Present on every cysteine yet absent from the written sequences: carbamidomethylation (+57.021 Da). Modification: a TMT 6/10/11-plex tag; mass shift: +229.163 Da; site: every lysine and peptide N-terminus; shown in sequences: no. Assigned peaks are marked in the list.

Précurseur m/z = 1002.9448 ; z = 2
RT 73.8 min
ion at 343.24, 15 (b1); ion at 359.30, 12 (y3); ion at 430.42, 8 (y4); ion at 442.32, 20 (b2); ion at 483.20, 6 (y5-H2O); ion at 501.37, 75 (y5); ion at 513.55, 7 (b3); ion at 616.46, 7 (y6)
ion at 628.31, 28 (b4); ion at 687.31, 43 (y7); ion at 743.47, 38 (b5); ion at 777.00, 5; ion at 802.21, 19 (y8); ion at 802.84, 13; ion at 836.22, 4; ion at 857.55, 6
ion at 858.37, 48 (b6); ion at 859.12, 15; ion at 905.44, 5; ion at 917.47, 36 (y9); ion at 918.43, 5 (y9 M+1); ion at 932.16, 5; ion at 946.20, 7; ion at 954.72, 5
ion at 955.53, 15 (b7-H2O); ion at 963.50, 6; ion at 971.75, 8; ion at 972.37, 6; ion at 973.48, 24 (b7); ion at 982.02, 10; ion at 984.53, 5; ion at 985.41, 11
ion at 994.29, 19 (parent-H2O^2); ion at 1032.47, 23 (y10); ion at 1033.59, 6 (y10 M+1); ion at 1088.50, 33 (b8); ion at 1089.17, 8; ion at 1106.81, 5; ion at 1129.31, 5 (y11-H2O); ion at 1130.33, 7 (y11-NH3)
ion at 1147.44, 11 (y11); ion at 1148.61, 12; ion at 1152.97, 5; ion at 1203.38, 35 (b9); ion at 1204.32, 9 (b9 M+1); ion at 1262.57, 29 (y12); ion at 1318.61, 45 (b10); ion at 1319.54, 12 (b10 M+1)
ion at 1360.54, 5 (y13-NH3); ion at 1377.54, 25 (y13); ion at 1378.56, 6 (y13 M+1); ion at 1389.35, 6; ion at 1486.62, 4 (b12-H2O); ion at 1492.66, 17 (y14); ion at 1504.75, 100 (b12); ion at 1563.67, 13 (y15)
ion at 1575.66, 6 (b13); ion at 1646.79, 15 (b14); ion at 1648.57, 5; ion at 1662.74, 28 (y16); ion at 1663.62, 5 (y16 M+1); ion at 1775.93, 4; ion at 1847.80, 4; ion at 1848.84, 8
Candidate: IVADDDDDDDADAAPSR
Match confidence: 99%
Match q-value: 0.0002
From protein: Sister chromatid cohesion protein PDS5 B-B (PAPYR_274, A0ABQ8UVB2)
Neutral mass: 2003.875 Da
Stretches of unproven order: P15-R17

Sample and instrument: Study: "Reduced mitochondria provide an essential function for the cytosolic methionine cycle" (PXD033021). The sample derives from Paratrimastix pyriformis. The protease here was trypsin. Instrument used: Orbitrap Fusion. Fragmentation used: CID. Fragments were measured at unit resolution, so match them within 0.5 m/z.